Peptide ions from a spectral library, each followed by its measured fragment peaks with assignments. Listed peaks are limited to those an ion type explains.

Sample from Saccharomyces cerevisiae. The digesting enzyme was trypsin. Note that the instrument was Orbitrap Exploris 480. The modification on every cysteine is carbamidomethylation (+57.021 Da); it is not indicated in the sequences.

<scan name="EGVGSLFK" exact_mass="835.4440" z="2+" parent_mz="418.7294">
<mz>101.11 102.05 120.08 129.10 130.09 145.06 147.11 157.10 159.08 169.06 187.07 201.12 233.16 258.14 261.16 268.13 276.17 294.18 325.15 405.22 407.27 494.30 533.31 551.32 650.39 707.41</mz>
<intensity>2.5 9.4 14.0 38.8 16.7 3.2 34.1 4.2 4.7 14.3 6.5 5.2 2.7 13.0 2.6 14.8 4.5 41.3 2.9 5.5 9.8 13.0 9.4 100.0 9.9 8.7</intensity>
<assignment>"Imm-K" "a1" "Imm-F" "y1-H2O" "y1-NH3" "int GS" "y1" "int GV" "a2" "b2-H2O" "b2" "int SL" "int LF-CO" "a3" "int LF" "b3-H2O" "y2-H2O" "y2" "b4-H2O" "int GSLF" "y3" "y4" "y5-H2O" "y5" "y6" "y7"</assignment>
</scan>
Confidence: 0.99

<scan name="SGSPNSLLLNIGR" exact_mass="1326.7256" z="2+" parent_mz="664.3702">
<mz>145.06 157.10 173.13 175.12 184.11 185.09 201.12 212.10 227.18 232.09 232.14 281.12 299.14 345.23 412.22 442.24 459.27 539.82 540.31 548.83 572.35 583.33 625.29 685.44 738.38 739.37 798.52 867.54 885.55 982.57 999.60 1096.64</mz>
<intensity>13.4 6.0 8.0 23.8 9.7 7.1 10.1 30.9 4.1 5.7 19.5 10.8 25.1 8.0 8.6 6.3 26.0 15.4 9.0 51.8 67.0 11.4 7.7 100.0 5.7 5.5 55.9 4.4 83.9 9.6 51.7 45.4</intensity>
<assignment>"b2" "int SP-CO" "int SL-CO" "y1" "int PN-CO" "int SP" "int SL" "int PN" "int LL" "b3" "y2" "int SPN-H2O" "int SPN" "y3" "int PNSL" "y4-NH3" "y4" "y10-H2O++" "y10-NH3++" "y10++" "y5" "y11-H2O++" "b7-H2O" "y6" "b8-H2O" "b8-NH3" "y7" "y8-H2O" "y8" "y9-NH3" "y9" "y10"</assignment>
</scan>
Confidence: 0.99

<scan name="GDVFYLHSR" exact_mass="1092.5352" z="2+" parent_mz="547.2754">
<mz>110.07 120.08 136.08 145.06 173.06 175.12 187.11 215.10 219.15 225.10 244.13 247.14 251.15 256.65 262.15 272.12 283.14 311.14 338.18 362.17 382.19 391.20 399.21 410.21 411.72 414.21 419.19 461.25 495.27 512.29 561.28 657.35 658.33 675.36 804.42 805.40 822.43 832.40 921.50</mz>
<intensity>10.6 43.8 13.8 3.5 9.0 14.5 5.4 2.0 9.3 1.7 7.0 4.3 3.8 3.9 13.3 27.1 8.8 4.0 7.6 1.5 6.5 2.1 36.7 1.9 14.1 4.9 4.3 5.3 2.8 50.1 2.0 1.9 6.7 100.0 2.5 7.1 77.6 2.6 8.6</intensity>
<assignment>"Imm-H" "Imm-F" "Imm-Y" "a2" "b2" "y1" "int DV-CO" "int DV" "int VF-CO" "int HS" "a3" "int VF" "int LH" "y4++" "y2" "b3" "int FY-CO" "int FY" "y5++" "int DVF" "y3-NH3" "a4" "y3" "int VFY" "y6++" "int YLH" "b4" "y7++" "y4-NH3" "y4" "int FYLH" "y5-H2O" "y5-NH3" "y5" "y6-H2O" "y6-NH3" "y6" "b7" "y7"</assignment>
</scan>
Confidence: 0.99